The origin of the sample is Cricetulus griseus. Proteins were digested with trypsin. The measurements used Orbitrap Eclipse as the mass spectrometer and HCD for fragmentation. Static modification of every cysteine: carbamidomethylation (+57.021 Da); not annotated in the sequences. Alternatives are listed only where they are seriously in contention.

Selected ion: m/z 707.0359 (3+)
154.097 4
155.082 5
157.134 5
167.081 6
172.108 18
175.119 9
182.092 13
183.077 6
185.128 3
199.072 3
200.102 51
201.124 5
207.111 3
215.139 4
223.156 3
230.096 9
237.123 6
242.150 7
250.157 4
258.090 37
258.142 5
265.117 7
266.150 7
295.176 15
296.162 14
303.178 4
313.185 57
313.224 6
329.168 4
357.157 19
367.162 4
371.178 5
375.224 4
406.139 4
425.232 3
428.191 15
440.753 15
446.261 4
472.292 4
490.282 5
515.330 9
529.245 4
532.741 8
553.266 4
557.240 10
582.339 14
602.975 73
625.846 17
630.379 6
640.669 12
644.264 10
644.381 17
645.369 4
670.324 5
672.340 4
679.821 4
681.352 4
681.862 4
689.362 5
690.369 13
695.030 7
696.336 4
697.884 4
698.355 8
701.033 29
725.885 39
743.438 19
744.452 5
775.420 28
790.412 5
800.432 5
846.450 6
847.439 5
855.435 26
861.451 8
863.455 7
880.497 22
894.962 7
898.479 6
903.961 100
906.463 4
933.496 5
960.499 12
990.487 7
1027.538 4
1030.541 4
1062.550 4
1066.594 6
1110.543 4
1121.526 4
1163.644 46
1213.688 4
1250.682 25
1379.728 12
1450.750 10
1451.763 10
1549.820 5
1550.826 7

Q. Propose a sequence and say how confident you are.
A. QALPCVAESPSVHVEVLQR (99%)

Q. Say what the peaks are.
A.
903.96,y16++
602.98,y16+++
313.19,b3+
200.10,b2+
1163.64,y10+
725.89,y13++
258.09,int(PC)
701.03,prec-H2O+++
775.42,y14++
855.44,y15++
1250.68,y11+
880.50,y7+
357.16,int(PCV)
743.44,y6+
172.11,a2+
644.38,y5+
625.85,y11++
440.75,y7++
295.18,b3-H2O+
296.16,b3-NH3+
182.09,b2-H2O+
690.37,y12++
960.50,y17++
1379.73,y12+
640.67,y17+++
1451.76,y13+ iso1
1450.75,y13+
557.24,int(PCVAE)
230.10,int(PC-CO)
175.12,y1+
515.33,y4+
894.96,y16-H2O++
1550.83,y14+ iso1
242.15,int(LQ)
183.08,b2-NH3+
1066.59,y9+
157.13,int(AL-CO)
490.28,y8++
1549.82,y14+
303.18,y2+
679.82,b13-H2O++
681.35,y12-H2O++
681.86,y12-NH3++
185.13,int(AL)